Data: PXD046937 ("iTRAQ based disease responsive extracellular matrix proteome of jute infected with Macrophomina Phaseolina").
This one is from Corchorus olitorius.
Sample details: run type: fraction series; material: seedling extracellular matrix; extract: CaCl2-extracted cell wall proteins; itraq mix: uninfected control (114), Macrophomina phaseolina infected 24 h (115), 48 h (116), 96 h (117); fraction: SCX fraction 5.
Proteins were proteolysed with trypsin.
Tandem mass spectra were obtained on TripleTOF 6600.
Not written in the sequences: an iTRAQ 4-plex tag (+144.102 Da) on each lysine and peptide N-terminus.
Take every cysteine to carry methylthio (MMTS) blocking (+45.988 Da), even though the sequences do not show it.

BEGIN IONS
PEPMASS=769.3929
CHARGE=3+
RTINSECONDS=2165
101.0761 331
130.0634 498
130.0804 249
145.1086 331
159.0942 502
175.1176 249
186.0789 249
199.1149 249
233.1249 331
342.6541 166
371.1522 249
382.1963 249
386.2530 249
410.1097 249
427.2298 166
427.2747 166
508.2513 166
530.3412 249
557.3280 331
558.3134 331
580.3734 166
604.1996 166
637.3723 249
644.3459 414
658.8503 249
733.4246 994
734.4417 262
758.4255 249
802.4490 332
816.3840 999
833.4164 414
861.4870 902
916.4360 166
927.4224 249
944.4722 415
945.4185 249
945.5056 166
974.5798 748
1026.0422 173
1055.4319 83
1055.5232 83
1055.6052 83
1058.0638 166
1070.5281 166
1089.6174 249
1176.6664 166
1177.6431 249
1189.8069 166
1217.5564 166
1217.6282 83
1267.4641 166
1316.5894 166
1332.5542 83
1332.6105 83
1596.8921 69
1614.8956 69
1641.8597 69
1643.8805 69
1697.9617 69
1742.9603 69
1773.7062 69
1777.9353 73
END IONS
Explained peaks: 175.1176: y1+ | 733.4246: y7+ | 861.4870: y8+ | 974.5798: y9+ | 1089.6174: y10+ | 1176.6664: y11+ | 386.2530: b2+ | 557.3280: b4+ | 644.3459: b5+ | 816.3840: b7+ | 944.4722: b8+ | 1217.5564: b10+ | 1332.6105: b11+ | 927.4224: b8-NH3+ | 159.0942: immonium W | 145.1086: intact tag
Candidate peptides:
  IQGNSGDQWSDLQGFAVAIR | near certain
Modified residues: only the fixed ones | Cleavages seen: 11 of 19 | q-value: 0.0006 | Protein match: Acid phosphatase (Class B) (COLO4_18280, A0A1R3J9P0) | Location: 251-270